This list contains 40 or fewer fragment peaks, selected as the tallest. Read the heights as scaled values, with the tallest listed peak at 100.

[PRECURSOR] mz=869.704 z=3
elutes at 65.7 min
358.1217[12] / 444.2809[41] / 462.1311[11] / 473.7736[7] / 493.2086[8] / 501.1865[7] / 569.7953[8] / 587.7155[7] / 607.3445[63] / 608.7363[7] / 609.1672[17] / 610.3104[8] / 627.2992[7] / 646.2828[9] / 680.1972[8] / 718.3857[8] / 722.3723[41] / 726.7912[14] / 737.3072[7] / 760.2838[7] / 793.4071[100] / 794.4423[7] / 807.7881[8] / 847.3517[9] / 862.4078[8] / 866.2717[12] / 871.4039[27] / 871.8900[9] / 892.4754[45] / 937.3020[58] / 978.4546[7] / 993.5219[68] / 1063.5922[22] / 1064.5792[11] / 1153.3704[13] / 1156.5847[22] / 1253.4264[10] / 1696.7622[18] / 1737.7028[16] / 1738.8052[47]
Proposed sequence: GC[Carbamidomethyl]DEM[Oxidation]QEAYTSYYTVADYPVTK - high
Modified residues: carbamidomethylation on C2 and oxidation on M5; Molecular formula: C113H163N25O42S2; Calculated mass: 2606.0829 Da; Bonds covered: 11 of 21; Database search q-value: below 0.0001; Order taken from the database: G1-E4, Q6-E7, Y9-Y12, P19-K22
Annotation:
358.1217[12] = ? / 444.2809[41] = y4+ / 462.1311[11] = b4+ / 473.7736[7] = ? / 493.2086[8] = ? / 501.1865[7] = ? / 569.7953[8] = y10-H2O++ / 587.7155[7] = ? / 607.3445[63] = y5+ / 608.7363[7] = ? / 609.1672[17] = b5+ / 610.3104[8] = ? / 627.2992[7] = ? / 646.2828[9] = ? / 680.1972[8] = ? / 718.3857[8] = ? / 722.3723[41] = y6+ / 726.7912[14] = ? / 737.3072[7] = ? / 760.2838[7] = ? / 793.4071[100] = y7+ / 794.4423[7] = ? / 807.7881[8] = ? / 847.3517[9] = ? / 862.4078[8] = y15-H2O++ / 866.2717[12] = b7+ / 871.4039[27] = ? / 871.8900[9] = ? / 892.4754[45] = y8+ / 937.3020[58] = b8+ / 978.4546[7] = ? / 993.5219[68] = y9+ / 1063.5922[22] = ? / 1064.5792[11] = ? / 1153.3704[13] = ? / 1156.5847[22] = y10+ / 1253.4264[10] = ? / 1696.7622[18] = ? / 1737.7028[16] = ? / 1738.8052[47] = ?

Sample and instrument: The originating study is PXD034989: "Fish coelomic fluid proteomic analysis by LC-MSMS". Cleavage enzyme: trypsin. MS/MS acquired on timsTOF Pro.